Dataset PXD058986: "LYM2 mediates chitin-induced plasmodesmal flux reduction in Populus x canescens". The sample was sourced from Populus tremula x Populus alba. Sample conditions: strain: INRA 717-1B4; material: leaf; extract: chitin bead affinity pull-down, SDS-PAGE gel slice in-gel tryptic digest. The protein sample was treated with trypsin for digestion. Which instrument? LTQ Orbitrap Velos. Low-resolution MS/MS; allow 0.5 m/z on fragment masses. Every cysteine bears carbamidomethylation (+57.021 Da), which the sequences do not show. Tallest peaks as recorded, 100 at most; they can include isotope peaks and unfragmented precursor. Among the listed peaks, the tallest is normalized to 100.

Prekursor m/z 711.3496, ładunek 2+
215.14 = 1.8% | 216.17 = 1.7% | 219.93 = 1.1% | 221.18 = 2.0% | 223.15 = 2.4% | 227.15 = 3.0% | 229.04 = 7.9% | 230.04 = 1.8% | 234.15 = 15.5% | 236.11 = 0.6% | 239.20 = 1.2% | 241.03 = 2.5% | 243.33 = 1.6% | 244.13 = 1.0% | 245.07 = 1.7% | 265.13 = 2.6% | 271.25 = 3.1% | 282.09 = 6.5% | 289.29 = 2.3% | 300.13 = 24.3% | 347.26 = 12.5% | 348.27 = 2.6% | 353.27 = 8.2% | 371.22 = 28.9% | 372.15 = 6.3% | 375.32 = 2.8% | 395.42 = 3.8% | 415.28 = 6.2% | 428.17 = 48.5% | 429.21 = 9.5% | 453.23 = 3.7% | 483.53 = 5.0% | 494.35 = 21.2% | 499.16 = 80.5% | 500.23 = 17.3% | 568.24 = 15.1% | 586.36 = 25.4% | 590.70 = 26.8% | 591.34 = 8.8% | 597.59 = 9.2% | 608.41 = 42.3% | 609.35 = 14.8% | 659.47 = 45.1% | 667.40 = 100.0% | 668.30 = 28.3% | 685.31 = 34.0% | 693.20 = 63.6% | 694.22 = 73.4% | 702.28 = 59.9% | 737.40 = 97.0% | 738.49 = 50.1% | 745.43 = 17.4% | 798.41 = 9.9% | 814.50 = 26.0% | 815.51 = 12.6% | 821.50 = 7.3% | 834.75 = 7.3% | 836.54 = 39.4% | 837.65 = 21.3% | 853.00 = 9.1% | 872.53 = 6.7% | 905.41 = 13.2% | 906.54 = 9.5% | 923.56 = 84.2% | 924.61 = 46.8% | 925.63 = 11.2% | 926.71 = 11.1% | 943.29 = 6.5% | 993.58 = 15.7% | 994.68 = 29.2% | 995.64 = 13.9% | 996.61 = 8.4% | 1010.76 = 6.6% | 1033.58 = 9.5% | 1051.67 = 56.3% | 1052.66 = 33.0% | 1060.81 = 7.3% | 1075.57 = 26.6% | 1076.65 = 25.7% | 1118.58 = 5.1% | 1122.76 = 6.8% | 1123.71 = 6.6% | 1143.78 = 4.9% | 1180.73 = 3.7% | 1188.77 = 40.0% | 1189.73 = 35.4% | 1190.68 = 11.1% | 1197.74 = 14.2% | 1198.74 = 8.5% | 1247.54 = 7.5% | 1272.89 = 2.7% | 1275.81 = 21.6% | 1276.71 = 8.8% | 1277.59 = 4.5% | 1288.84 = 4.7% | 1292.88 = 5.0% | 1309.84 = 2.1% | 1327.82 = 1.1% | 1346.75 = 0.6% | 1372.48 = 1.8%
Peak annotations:
- b2+, 229.04
- y2+, 234.15
- b3-H2O+, 282.09
- b3+, 300.13
- y3+, 347.26
- b4-H2O+, 353.27
- b4+, 371.22
- b4+ iso1, 372.15
- b5+, 428.17
- b5+ iso1, 429.21
- y4+, 494.35
- b6+, 499.16
- b6+ iso1, 500.23
- b7-H2O+, 568.24
- b7+, 586.36
- y5-NH3+, 591.34
- y12++, 597.59
- y5+, 608.41
- y5+ iso1, 609.35
- b8-H2O+, 667.40
- b8-H2O+ iso1, 668.30
- b8+, 685.31
- parent-H2O++, 702.28
- y6+, 737.40
- y6+ iso1, 738.49
- b9+, 814.50
- b9+ iso1, 815.51
- y7+, 836.54
- y7+ iso1, 837.65
- y8+, 923.56
- y8+ iso1, 924.61
- y9+, 994.68
- y9+ iso1, 995.64
- y10-H2O+, 1033.58
- y10+, 1051.67
- y10+ iso1, 1052.66
- b11+, 1075.57
- y11+, 1122.76
- b12+, 1188.77
- b12+ iso1, 1189.73
- b13+, 1275.81
- b13+ iso1, 1276.71
Candidates, best first:
1. [Formyl]-AEAAGASVENFLSK (85%)
Modified residues: formylation on the N-terminus | Molecular formula: C61H96N16O23 | Calculated monoisotopic mass: 1420.6834 Da | Share of listed intensity explained: 71% | Cleavages seen: 12 of 13 | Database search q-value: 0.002 | Measured neutral mass: 1420.685 Da | Order not shown by the fragments: A1-E2